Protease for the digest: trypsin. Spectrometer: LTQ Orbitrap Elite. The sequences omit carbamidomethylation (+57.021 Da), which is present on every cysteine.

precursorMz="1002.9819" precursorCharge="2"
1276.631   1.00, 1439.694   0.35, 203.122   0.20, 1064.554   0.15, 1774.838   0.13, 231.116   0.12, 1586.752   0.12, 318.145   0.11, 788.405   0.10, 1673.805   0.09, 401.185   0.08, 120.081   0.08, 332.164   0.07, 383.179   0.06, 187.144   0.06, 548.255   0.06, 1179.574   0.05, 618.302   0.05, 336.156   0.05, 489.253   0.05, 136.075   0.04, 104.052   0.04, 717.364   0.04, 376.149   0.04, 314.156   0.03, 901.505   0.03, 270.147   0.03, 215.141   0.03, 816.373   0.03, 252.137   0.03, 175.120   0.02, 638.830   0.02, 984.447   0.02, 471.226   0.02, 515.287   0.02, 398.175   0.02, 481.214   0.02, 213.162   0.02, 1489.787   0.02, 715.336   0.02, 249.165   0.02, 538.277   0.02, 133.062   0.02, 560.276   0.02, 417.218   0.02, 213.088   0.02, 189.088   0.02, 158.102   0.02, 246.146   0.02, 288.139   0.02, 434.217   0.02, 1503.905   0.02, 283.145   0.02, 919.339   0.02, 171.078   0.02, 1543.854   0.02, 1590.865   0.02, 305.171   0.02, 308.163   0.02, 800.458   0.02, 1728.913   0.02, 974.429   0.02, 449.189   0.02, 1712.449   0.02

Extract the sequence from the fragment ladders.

At charge 2+, a precursor m/z of 1002.9819 gives a neutral mass of 2003.949 Da.

y ladder (C-terminus first), start = water + proton (19.018):
y1 175.120: +156.102 = R
y3 489.253: +314.133 = a gap, perhaps Q + W
y4 618.302: +129.049 = E
y5 717.364: +99.062 = V
y6 788.405: +71.041 = A
y7 901.505: +113.100 = L/I
y8 1064.554: +163.049 = Y
y9 1179.574: +115.020 = D
y10 1276.631: +97.057 = P
y11 1439.694: +163.063 = Y
y12 1586.752: +147.058 = F
y14 1774.838: +188.086 = a gap, perhaps S + T
Remaining mass between the last y ion and MH+: 230.12 = a gap, perhaps M + V

b series | from N-terminus | start H+ (1.007):
b2 231.116: +230.109 = a gap, perhaps E + T, or M + V
b3 332.164: +101.048 = T

The complement of y 1586.752 lies 87.05 from b 332.164: S

From these steps alone: [gap 230.109]TSFYPDYLAVE[gap 314.133]R. Read L as L or I.

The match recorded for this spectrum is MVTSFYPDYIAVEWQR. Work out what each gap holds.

- MV: calculated 230.109, observed 230.109
- WQ: calculated 314.138, observed 314.133
The whole peptide comes to 2003.945 Da, against 2003.949 measured.

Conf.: firm
What each peak is: 104.052 (imm. M), 120.081 (imm. F), 136.075 (imm. Y), 171.078 (internal TS-18), 175.120 (y1), 189.088 (internal TS), 203.122 (a2), 213.088 (internal PD), 231.116 (b2), 314.156 (b3-18), 318.145 (internal TSF-18), 332.164 (b3), 336.156 (internal TSF), 376.149 (internal YPD), 401.185 (b4-18), 489.253 (y3), 548.255 (b5-18), 560.276 (internal PDYIA), 618.302 (y4), 638.830 (y10^2), 717.364 (y5), 788.405 (y6), 901.505 (y7), 1064.554 (y8), 1179.574 (y9), 1276.631 (y10), 1439.694 (y11), 1586.752 (y12), 1673.805 (y13), 1774.838 (y14)